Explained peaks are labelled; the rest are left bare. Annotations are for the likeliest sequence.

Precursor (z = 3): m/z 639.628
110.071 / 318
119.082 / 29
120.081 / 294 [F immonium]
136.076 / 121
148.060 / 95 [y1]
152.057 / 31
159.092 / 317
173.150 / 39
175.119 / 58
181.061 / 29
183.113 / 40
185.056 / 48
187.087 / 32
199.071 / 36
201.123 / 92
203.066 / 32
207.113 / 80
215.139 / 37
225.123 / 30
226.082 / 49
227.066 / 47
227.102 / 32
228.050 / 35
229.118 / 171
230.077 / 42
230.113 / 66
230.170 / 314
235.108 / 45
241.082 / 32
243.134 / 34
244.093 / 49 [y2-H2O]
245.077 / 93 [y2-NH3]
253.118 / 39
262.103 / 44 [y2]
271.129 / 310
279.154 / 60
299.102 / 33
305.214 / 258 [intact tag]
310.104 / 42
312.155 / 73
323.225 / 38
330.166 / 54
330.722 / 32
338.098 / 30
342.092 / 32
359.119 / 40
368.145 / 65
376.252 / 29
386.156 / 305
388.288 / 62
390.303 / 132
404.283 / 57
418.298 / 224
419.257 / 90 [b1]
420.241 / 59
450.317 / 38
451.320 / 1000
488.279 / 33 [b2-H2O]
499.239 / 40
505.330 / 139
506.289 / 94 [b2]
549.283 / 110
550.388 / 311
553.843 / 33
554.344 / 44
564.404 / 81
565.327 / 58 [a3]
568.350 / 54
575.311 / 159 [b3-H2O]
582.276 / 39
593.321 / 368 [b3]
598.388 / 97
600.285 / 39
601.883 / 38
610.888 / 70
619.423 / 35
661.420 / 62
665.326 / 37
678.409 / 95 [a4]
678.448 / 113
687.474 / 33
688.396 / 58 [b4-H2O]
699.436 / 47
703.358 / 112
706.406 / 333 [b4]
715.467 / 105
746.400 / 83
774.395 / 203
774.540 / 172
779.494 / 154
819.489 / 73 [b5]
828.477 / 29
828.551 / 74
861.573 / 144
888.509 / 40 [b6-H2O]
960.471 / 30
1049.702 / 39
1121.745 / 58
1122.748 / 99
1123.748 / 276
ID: [+304.2071]-NSSLLSFDNEDENE
Match confidence: 0.99
Chemical formula: C73[13C]7H122N18[15N]2O34
Monoisotopic mass: 1915.8608 Da
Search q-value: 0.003
Taxon: Homo sapiens
Order taken from the database: S6-E12
Probable second peptide in the scan: [+304.2071]-DEPGAWEETFK[+304.2071], 3+, precursor 639.67. Ions: 451.32 is y1, 549.28 is b2, 598.39 is y2, 699.44 is y3, 703.36 is b4, 774.40 is b5, 828.48 is y4, 960.47 is b6

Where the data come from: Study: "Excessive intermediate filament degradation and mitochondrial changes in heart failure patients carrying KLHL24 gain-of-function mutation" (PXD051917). The sample derives from Homo sapiens. Cardiomyocytes were lysed in SDS, reduced, alkylated, digested with trypsin, labelled with TMTpro, pooled and split into 20 high-pH fractions. FFPE heart tissue was digested label-free. Both were run on nanoLC C18 with Orbitrap Exploris 480 DDA. Proteins were proteolysed with trypsin. MS2 spectra: HCD, acquired on Orbitrap Exploris 480.